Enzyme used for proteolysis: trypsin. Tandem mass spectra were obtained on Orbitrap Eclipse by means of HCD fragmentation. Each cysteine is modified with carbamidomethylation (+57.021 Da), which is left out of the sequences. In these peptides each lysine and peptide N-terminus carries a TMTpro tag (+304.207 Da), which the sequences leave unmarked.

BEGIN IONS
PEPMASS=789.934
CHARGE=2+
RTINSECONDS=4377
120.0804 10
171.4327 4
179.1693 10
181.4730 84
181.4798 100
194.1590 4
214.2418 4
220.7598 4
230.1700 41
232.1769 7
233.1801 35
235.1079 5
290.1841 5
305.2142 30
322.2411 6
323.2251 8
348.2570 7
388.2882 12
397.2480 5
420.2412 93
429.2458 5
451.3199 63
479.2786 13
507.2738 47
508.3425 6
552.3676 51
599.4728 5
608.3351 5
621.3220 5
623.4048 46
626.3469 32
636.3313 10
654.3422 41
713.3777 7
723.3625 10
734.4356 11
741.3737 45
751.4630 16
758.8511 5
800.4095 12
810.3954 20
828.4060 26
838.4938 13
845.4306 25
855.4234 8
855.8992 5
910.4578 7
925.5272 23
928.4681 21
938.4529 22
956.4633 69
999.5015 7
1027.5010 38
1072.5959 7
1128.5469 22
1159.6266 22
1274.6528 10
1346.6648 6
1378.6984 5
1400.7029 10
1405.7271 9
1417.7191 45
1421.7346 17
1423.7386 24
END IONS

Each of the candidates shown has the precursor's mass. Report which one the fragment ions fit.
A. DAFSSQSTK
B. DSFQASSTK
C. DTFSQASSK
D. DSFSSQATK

Answer: D
Matched b and y ions stand at 6 for A, 10 for B, 4 for C and 16 for D.

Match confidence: 99%
Fragment matches:
451.3199	y1
552.3676	y2
623.4048	y3
751.4630	y4
838.4938	y5
925.5272	y6
1072.5959	y7
1159.6266	y8
420.2412	b1
507.2738	b2
654.3422	b3
741.3737	b4
828.4060	b5
956.4633	b6
1027.5010	b7
1128.5469	b8
734.4356	y4-NH3
636.3313	b3-H2O
723.3625	b4-H2O
810.3954	b5-H2O
938.4529	b6-H2O
479.2786	a2
626.3469	a3
713.3777	a4
800.4095	a5
928.4681	a6
999.5015	a7
235.1079	int SF
120.0804	immonium F
305.2142	whole tag